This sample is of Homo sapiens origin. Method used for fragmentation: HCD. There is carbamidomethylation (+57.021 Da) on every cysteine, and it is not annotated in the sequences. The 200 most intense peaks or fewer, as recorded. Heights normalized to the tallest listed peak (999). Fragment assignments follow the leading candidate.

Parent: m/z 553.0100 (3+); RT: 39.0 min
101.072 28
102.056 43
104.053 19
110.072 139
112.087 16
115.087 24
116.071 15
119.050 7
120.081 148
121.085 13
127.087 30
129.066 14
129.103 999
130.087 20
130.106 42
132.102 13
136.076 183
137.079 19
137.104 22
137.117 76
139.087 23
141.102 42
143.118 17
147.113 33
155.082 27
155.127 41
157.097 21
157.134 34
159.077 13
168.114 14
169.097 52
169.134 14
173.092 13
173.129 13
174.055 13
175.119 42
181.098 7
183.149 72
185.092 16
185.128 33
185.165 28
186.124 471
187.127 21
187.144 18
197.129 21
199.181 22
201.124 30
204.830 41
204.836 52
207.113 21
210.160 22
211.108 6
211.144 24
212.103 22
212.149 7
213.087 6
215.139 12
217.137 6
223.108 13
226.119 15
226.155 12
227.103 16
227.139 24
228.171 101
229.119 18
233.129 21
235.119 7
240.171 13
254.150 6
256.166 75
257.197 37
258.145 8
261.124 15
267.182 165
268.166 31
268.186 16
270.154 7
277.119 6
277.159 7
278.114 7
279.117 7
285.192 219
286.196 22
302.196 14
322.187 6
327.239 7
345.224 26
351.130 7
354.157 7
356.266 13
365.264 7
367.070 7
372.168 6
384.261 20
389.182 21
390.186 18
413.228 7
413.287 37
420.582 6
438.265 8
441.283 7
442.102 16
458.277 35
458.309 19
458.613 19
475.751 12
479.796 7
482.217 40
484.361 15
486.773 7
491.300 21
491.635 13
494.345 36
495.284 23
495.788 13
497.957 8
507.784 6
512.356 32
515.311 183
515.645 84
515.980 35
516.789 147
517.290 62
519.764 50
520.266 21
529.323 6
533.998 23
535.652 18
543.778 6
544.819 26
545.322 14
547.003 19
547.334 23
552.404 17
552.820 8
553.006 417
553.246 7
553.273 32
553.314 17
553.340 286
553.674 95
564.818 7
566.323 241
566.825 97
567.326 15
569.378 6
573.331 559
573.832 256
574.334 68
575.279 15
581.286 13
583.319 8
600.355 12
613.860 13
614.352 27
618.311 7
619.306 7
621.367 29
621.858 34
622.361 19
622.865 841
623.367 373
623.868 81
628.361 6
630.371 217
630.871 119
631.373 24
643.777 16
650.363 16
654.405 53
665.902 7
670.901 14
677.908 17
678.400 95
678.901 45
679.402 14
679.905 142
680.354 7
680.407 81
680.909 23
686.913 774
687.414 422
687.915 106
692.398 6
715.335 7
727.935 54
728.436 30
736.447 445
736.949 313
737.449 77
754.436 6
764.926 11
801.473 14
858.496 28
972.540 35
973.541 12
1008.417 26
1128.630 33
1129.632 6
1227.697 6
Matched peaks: y1 +L at 132.102, y3 +GR at 345.224, y4 +I at 458.309, y8^2 at 438.265, y9^2 +N at 495.284, y10^2 +V at 544.819, y11^2 +G at 573.331, y12^2 +V at 622.865, y13^2 +K at 686.913, y13^3 at 458.277, y14^2 +V at 736.447, y14^3 at 491.300, y15^3 +K at 533.998, b2 +GK at 186.124, b3 +V at 285.192, b4 +K at 413.287, b5 +V at 512.356, b6 +G at 569.378, b12^2 at 600.355, y4-17 at 441.283, y6-17 at 654.405, y7-17 at 801.473, y8-17 at 858.496, y9-17 at 972.540, y9-17^2 at 486.773, y11-17 at 1128.630, y11-17^2 at 564.818, y12-17 at 1227.697, y12-17^2 at 614.352, y13-17^2 at 678.400, y14-17^2 at 727.935, b2-18 at 168.114, b2-17 at 169.097, b3-18 at 267.182, b3-17 at 268.166, b5-18 at 494.345, a3 at 257.197, a5 at 484.361, precursor-18^3 at 547.003, precursor-17^3 at 547.334, precursor^3 at 553.006, int(VG-28) at 129.103, int(VG) at 157.097, int(KV) at 228.171, int(VGV) at 256.166, int(VKV) at 327.239, int(KVK) at 356.266, int(VKVG) at 384.261, imm(R-17) at 112.087, imm(F) at 120.081, imm(F) M+1 at 121.085, int(VG-28) M+1 at 130.106, b2 M+1 at 187.127, b3-18 M+1 at 268.186, b3 M+1 at 286.196, y13^3 M+1 at 458.613, y14^3 M+1 at 491.635, y9^2 M+1 at 495.788, y10^2 M+1 at 545.322, y11^2 M+1 at 573.832, y11^2 M+2 at 574.334, y12^2 M+1 at 623.367, y12^2 M+2 at 623.868, y13-17^2 M+1 at 678.901, y13-17^2 M+2 at 679.402, y13^2 M+1 at 687.414, y13^2 M+2 at 687.915, y14-17^2 M+1 at 728.436, y14^2 M+1 at 736.949, y14^2 M+2 at 737.449, y9-17 M+1 at 973.541, y11-17 M+1 at 1129.632
Best match: GKVKVGVNGFGRIGRL
Reliability: 0.99
Mods: none
Elemental formula: C74H129N25O18
Theoretical neutral mass: 1655.9947 Da
Mass error: +8.1 ppm
Intensity explained: 66%
From protein: Glyceraldehyde-3-phosphate dehydrogenase (GAPDH, P04406)
Location: 2-17
Organism: Homo sapiens
Observed mass: 1656.008 Da
Order taken from the database: G9-R12, G14-R15